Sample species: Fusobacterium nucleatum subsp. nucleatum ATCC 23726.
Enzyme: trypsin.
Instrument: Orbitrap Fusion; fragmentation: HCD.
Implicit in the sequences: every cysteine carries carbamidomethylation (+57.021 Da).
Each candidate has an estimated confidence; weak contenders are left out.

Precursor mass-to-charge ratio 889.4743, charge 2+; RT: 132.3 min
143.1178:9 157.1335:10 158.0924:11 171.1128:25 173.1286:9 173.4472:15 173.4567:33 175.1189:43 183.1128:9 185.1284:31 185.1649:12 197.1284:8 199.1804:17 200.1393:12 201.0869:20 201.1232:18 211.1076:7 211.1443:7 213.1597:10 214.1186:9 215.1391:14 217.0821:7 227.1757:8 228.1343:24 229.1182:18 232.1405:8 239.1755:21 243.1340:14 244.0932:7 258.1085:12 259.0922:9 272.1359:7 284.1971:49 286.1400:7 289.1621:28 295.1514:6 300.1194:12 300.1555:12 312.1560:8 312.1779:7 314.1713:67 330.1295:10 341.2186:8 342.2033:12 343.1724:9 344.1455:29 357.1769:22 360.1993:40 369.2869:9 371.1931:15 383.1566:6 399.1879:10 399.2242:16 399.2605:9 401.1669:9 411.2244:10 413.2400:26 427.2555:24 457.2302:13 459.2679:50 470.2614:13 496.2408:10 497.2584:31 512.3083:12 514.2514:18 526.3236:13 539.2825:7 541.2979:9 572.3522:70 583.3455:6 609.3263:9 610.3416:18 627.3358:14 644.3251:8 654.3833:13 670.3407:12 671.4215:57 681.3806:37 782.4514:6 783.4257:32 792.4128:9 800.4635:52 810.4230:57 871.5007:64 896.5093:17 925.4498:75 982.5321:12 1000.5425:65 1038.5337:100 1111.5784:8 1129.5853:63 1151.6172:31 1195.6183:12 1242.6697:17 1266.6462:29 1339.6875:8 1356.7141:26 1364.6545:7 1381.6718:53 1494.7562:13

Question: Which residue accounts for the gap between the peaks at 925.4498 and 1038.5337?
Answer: The gap amounts to 113.0839; the matching residue is leucine or isoleucine (L/I) at residue mass 113.0841.

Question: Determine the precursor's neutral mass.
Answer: Evaluating 2 × (m/z − 1.00728) gives 1776.934 Da.

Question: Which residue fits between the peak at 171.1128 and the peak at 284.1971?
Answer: A difference of 113.0843 is observed; it matches leucine or isoleucine (L/I), residue mass 113.0841.

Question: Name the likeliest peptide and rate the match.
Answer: IGLIDDIIDEALGGAHR
Reliability: 99%
Alternative assignments: none close

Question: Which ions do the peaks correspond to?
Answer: 1038.5337: y10, 925.4498: y9, 810.4230: y8, 1381.6718: y13, 284.1971: b3, 175.1189: y1, 681.3806: y7, 1151.6172: y11, 497.2584: y5, 1266.6462: y12, 344.1455: internal IDD, 171.1128: b2, 228.1343: internal LGG, 610.3416: y6, 399.2242: internal GLID, 371.1931: internal EALG, 627.3358: b6, 457.2302: internal LIDD, 1494.7562: y14, 512.3083: b5, 342.2033: internal LID, 158.0924: y1-NH3, 143.1178: a2, 609.3263: b6-H2O, 792.4128: y8-H2O, 1364.6545: y13-NH3, 312.1779: y2, 295.1514: y2-NH3
Probable co-eluting peptide: IAEIVQEISETVNLEEAEVIVAGGR, 3+, precursor 890.14. Ions: 185.1284: b2, 232.1405: y2, 289.1621: y3, 314.1713: b3, 360.1993: y4, 427.2555: b4, 459.2679: y5, 526.3236: b5, 572.3522: y6, 654.3833: b6, 671.4215: y7, 783.4257: b7, 800.4635: y8, 871.5007: y9, 896.5093: b8, 1000.5425: y10, 1129.5853: y11, 1242.6697: y12, 1356.7141: y13